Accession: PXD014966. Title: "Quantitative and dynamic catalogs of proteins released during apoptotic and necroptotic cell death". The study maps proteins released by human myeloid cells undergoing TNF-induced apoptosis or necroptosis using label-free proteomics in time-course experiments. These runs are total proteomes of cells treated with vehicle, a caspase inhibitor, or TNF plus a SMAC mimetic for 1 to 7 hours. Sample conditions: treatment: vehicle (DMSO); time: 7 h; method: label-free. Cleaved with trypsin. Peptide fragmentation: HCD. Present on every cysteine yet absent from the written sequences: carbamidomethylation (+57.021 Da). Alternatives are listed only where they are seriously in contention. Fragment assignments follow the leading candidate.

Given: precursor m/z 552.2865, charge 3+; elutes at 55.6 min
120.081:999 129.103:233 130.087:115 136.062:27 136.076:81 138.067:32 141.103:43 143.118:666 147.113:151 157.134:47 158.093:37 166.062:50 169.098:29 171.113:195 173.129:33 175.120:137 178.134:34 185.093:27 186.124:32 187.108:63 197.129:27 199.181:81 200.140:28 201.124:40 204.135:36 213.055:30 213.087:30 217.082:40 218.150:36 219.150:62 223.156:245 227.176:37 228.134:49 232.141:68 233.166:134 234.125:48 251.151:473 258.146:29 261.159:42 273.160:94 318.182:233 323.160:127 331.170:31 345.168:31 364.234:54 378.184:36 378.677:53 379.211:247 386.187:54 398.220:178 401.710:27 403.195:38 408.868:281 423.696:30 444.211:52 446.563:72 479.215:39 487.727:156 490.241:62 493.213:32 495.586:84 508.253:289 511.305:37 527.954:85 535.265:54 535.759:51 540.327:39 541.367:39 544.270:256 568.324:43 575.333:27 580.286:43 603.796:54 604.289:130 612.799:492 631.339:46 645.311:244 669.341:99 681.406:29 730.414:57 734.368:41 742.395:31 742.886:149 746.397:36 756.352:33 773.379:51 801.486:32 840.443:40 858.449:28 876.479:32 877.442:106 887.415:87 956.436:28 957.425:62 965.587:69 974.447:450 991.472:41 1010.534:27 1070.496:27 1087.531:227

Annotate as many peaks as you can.
imm. F = 120.081 | a2 = 143.118 | y1-NH3 = 158.093 | b2 = 171.113 | int. LS-CO = 173.129 | y1 = 175.120 | int. LS = 201.124 | int. LH-CO = 223.156 | y2 = 232.141 | int. IF-CO = 233.166 | int. LH = 251.151 | int. IF = 261.159 | b3 = 318.182 | y5++ = 323.160 | int. LHL = 364.234 | y6-H2O++ = 378.184 | y6-NH3++ = 378.677 | y3 = 379.211 | int. FLH = 398.220 | y7++ = 444.211 | y11+++ = 446.563 | y8-NH3++ = 479.215 | y8++ = 487.727 | y4-H2O = 490.241 | y12+++ = 495.586 | y4 = 508.253 | int. IFLH = 511.305 | y9-H2O++ = 535.265 | y9-NH3++ = 535.759 | a5 = 540.327 | y9++ = 544.270 | b5 = 568.324 | y10-H2O++ = 603.796 | y10-NH3++ = 604.289 | y10++ = 612.799 | y5 = 645.311 | y11++ = 669.341 | b6 = 681.406 | y12-NH3++ = 734.368 | y6-NH3 = 756.352 | y6 = 773.379 | y7 = 887.415 | y8-H2O = 956.436 | y8-NH3 = 957.425 | y8 = 974.447 | y9-NH3 = 1070.496 | y9 = 1087.531

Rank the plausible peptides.
1. GIFLHLSNQHEFGR - 99%